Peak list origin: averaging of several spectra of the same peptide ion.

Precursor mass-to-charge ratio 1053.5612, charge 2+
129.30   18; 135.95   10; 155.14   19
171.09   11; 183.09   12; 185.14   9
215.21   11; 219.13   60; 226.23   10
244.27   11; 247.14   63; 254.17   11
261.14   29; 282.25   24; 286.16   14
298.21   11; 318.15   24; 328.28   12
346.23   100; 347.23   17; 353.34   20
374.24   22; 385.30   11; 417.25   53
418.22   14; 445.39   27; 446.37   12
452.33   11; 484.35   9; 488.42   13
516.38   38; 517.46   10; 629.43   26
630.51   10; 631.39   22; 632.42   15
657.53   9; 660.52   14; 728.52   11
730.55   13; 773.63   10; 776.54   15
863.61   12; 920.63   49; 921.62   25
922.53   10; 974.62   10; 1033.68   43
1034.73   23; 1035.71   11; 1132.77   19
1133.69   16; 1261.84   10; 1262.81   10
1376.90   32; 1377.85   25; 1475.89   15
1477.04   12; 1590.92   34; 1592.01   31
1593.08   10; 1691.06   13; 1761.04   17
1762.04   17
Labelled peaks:
261.14 y(2) +NK
374.24 y(3) +L
445.39 y(4) +A
629.43 y(6) +LA
776.54 y(7) +F
863.61 y(8) +S
920.63 y(9) +G
1033.68 y(10) +L
1132.77 y(11) +V
1261.84 y(12) +E
1376.90 y(13) +D
1475.89 y(14) +V
1590.92 y(15) +D
1761.04 y(17) +AV
247.14 b(2) +M[Oxidation]V
346.23 b(3) +V
417.25 b(4) +A
631.39 b(6) +VD
730.55 b(7) +V
974.62 b(9) +DE
244.27 y(2)-NH3
328.28 b(3)-H2O
219.13 a(2)
318.15 a(3)
488.42 a(5)
516.38 y(5) or b(5)
418.22 b(4) 13C
630.51 y(6) 13C
921.62 y(9) 13C
1034.73 y(10) 13C
1133.69 y(11) 13C
1262.81 y(12) 13C
1377.85 y(13) 13C
1477.04 y(14) 13C
1592.01 y(15) 13C
1762.04 y(17) 13C
Peptide: M[Oxidation]VVAVDVDEVLGSFLAALNK
Match probability: 99%
Other contenders: -
Modified residues: oxidation on M1 | Elemental formula: C94H156N22O30S | Calculated monoisotopic mass: 2105.1078 Da | Matched intensity: 73% | Bonds covered: 16 of 19

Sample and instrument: The biological material was derived from Zea mays. Fragment ions were generated by HCD. Low-resolution MS/MS; allow 0.5 m/z on fragment masses.